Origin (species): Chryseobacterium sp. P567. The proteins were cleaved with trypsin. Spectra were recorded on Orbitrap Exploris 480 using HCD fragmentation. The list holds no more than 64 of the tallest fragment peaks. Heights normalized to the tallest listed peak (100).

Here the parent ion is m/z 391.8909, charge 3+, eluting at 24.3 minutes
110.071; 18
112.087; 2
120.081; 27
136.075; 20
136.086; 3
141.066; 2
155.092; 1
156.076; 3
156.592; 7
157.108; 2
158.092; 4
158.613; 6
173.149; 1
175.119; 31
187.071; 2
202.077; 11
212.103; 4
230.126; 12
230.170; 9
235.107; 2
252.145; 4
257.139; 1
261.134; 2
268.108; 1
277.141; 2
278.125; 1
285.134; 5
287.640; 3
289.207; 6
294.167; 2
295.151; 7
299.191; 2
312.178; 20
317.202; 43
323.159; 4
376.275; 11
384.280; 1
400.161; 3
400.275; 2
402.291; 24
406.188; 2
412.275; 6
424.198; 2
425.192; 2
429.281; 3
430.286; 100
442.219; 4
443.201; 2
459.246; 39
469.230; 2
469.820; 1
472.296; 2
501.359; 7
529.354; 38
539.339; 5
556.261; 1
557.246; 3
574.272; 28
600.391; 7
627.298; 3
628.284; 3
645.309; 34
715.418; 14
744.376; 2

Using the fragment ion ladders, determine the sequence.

The precursor has m/z 391.8909 and charge 3+, which gives a neutral mass of 1172.651 Da.

In the y series, reading runs from the C-terminus and begins at water plus a proton (19.018):
y1 175.119: +156.101 = R
y2 312.178: +137.059 = H
y3 459.246: +147.068 = F
y4 574.272: +115.026 = D
y5 645.309: +71.037 = A
y6 744.376: +99.067 = V
MH+ exceeds the last y ion by 429.28, corresponding to a gap, perhaps L/I + S, or T + V, after taking off the terminal +229.16

Here is the b series, read from the N-terminus and starting from a proton (1.007):
b1 317.202: +316.195 = S with the terminal +229.16
b2 430.286: +113.084 = L/I
b3 529.354: +99.068 = V
b4 600.391: +71.037 = A
b5 715.418: +115.027 = D
Last b ion to whole peptide (MH+, less water): 440.23 = a stretch that the mass alone does not identify

With a calculated mass of 1172.650 Da, (tmt)-SLVADFHR is the matched peptide. The ladders do not distinguish L from I.

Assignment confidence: high
Fragment matches: 110.071 is immonium H; 112.087 is immonium R-NH3; 120.081 is immonium F; 156.592 is y2++; 157.108 is y1-H2O; 158.092 is y1-NH3; 175.119 is y1; 187.071 is int(AD); 230.126 is y3++; 230.170 is whole tag; 257.139 is int(FH-CO); 285.134 is int(FH); 287.640 is y4++; 289.207 is a1; 294.167 is y2-H2O; 295.151 is y2-NH3; 312.178 is y2; 317.202 is b1; 323.159 is y5++; 400.161 is int(DFH); 402.291 is a2; 412.275 is b2-H2O; 430.286 is b2; 442.219 is y3-NH3; 459.246 is y3; 501.359 is a3; 529.354 is b3; 556.261 is y4-H2O; 557.246 is y4-NH3; 574.272 is y4; 600.391 is b4; 627.298 is y5-H2O; 628.284 is y5-NH3; 645.309 is y5; 715.418 is b5; 744.376 is y6